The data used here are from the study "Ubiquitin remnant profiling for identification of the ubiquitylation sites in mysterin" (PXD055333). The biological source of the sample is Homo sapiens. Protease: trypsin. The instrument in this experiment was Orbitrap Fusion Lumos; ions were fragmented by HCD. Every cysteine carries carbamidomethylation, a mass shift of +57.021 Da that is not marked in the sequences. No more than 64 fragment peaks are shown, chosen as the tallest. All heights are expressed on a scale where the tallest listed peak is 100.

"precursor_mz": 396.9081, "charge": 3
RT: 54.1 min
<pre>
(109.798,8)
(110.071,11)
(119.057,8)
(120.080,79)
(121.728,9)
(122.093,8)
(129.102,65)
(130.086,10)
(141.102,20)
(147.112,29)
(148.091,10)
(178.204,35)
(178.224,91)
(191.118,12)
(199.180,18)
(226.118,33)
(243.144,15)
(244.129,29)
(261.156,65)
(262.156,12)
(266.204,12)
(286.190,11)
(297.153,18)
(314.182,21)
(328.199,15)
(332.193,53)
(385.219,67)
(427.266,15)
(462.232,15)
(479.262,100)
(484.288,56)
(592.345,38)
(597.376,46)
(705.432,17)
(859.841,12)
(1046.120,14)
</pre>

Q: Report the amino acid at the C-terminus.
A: Lysine (K).

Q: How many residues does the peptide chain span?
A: Number of residues: 10.

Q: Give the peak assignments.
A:
mz,ion
147.112,y1
261.156,y2
332.193,y3
479.262,y4
592.345,y5
705.432,y6
314.182,b2
385.219,b3
484.288,b4
597.376,b5
129.102,y1-H2O
130.086,y1-NH3
243.144,y2-H2O
244.129,y2-NH3
462.232,y4-NH3
297.153,b2-NH3
286.190,a2
120.080,imm. F

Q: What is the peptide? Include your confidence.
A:
1. K(gg)AAVLIFANK - 0.99

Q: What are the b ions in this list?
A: b2, b3, b4 and b5.

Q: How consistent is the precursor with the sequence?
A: Calculated m/z: 396.9082; error: -0.1 ppm.

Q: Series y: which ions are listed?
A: y1, y2, y3, y4, y5 and y6.

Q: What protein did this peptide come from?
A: ADP-ribosylation factor-like protein 5B (ARL5B, Q96KC2), residues 117 to 126.